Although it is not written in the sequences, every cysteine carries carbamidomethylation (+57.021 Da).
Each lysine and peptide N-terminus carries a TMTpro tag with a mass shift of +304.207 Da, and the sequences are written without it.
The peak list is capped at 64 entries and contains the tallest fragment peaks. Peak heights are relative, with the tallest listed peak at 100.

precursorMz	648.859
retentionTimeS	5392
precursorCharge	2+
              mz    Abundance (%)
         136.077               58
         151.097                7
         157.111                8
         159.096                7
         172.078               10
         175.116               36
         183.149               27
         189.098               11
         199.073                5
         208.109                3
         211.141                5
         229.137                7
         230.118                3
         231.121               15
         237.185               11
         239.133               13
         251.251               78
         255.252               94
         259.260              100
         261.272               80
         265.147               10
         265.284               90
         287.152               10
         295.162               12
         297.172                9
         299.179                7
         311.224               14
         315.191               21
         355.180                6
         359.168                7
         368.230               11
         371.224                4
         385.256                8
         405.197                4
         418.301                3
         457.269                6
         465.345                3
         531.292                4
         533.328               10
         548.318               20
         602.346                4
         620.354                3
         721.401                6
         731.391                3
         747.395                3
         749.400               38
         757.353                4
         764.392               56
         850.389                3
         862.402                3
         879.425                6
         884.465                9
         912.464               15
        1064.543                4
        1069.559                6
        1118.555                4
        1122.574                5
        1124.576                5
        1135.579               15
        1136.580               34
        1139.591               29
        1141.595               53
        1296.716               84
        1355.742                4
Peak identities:
imm(Y): 136.077
y1: 175.116
y3-NH3: 368.230
y3: 385.256
b1: 418.301
y4-NH3: 531.292
b2: 533.328
y4: 548.318
b3-H2O: 602.346
b3: 620.354
a4: 721.401
b4-H2O: 731.391
b4: 749.400
y6: 764.392
y7-NH3: 862.402
y7: 879.425
a5: 884.465
b5: 912.464
precursor: 1296.716
First choice: LDSEYPLR
Match confidence: confident
Runners-up: none
Mods: only the fixed ones | Elemental formula: C52[13C]7H94N12[15N]2O18 | Theoretical neutral mass: 1295.7046 Da | Share of listed intensity explained: 31%

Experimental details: In terms of species, the sample is from Cricetulus griseus. Sample details: run type: fraction series; strain: CHO-K1 GS; material: cells; extract: tryptic peptides, high pH reversed-phase fraction; fraction: fraction 2. Digest: trypsin. Acquisition instrument: timsTOF Pro.